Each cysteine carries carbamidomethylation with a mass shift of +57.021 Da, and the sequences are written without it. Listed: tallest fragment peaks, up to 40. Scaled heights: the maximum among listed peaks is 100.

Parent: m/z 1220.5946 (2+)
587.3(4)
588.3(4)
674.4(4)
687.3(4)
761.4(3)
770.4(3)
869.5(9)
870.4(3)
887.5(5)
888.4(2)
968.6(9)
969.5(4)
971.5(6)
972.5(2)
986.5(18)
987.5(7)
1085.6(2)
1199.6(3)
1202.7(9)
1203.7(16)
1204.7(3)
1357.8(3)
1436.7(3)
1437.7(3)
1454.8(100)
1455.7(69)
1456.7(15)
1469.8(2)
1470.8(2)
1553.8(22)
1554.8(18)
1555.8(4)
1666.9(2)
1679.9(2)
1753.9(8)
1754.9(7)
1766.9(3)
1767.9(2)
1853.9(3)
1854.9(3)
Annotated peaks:
ion	m/z
y5	587.3
y6 +S	674.4
y7 +S	761.4
y9 +PL	971.5
y10 +N	1085.6
y11 +N	1199.6
y13 +GT	1357.8
y14 +P	1454.8
y15 +V	1553.8
y16 +I	1666.9
y17 +S	1753.9
b7	687.3
b9 +SI	887.5
b10 +V	986.5
b15	1469.8
b17 +PL	1679.9
b18 +S	1766.9
b19 +S	1853.9
y14-H2O	1436.7
y14-NH3	1437.7
b9-H2O	869.5
b10-H2O	968.6
b9 iso1	888.4
y9 iso1	972.5
b10 iso1	987.5
y14 iso1	1455.7
b15 iso1	1470.8
y15 iso1	1554.8
y17 iso1	1754.9
b18 iso1	1767.9
b19 iso1	1854.9
Peptide call: AAVECGVSIVPGTNNPLSSPDEAR (99%)
PTMs: only the fixed ones | Elemental formula: C101H166N30O38S | Calculated mass: 2439.1700 Da | Precursor mass error: +1.9 ppm | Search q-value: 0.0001 | Protein match: Uncharacterized protein (CHLRE_06g258700v5, A0A2K3DMK8) | Position in protein: 62-85 | Species: Chlamydomonas reinhardtii

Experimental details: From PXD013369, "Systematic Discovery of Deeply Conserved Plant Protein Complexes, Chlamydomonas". The biological material was derived from Chlamydomonas reinhardtii. Experimental condition: run type: fraction series; material: whole cells; fraction: 50. Protein cleavage by trypsin. Fragmented using CID. Fragment tolerance: 0.5 m/z.